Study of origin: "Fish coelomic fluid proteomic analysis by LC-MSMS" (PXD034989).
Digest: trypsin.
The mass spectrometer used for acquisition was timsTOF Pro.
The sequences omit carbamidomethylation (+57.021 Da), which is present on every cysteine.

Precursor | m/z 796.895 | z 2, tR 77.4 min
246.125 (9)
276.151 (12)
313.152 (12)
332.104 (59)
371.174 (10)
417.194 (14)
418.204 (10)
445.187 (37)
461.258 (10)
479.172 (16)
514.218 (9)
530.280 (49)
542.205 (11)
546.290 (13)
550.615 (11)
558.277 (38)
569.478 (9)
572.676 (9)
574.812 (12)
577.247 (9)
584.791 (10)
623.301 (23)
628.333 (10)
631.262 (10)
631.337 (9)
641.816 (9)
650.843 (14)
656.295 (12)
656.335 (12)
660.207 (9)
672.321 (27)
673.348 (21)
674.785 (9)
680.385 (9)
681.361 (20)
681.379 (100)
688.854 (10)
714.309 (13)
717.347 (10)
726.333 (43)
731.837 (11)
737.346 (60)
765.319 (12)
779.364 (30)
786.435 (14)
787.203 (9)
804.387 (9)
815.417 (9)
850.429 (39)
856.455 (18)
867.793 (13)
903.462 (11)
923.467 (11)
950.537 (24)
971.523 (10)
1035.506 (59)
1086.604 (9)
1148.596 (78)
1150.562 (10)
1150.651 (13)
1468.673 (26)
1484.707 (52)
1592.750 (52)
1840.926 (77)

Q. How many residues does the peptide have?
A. The peptide is 14 residues long.

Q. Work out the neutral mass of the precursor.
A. From (m/z − 1.00728) × 2 we get 1591.775 Da.

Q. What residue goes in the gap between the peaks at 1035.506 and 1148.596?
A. A residue mass of 113.084, that of leucine or isoleucine (L/I), matches the observed gap of 113.090.

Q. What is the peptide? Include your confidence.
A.
- TDDILNALNM[+15.9949]ISEK: 0.99

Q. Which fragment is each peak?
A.
- 1148.60: y10
- 737.35: y6
- 332.10: b3
- 1035.51: y9
- 530.28: a5
- 726.33: b7-NH3
- 850.43: y7
- 558.28: b5
- 445.19: b4
- 672.32: b6
- 623.30: y5
- 673.35: y6-CH4SO
- 856.46: b8
- 417.19: a4
- 786.44: y7-CH4SO
- 276.15: y2
- 574.81: y10++
- 903.46: y8-H2O
- 688.85: y12++
- 631.34: y11++

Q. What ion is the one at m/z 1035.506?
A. It is y9 at m/z 1035.506: the last 9 residues (NALNMISEK), charge 1+.

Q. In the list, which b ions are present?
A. b3, b4, b5, b6 and b8.

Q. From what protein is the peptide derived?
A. Alpha-2B adrenergic receptor (LOC109060872, A0A9R0A8I2, Cyprinus carpio), residues 81 to 94 (other genes whose proteins hold it: 2).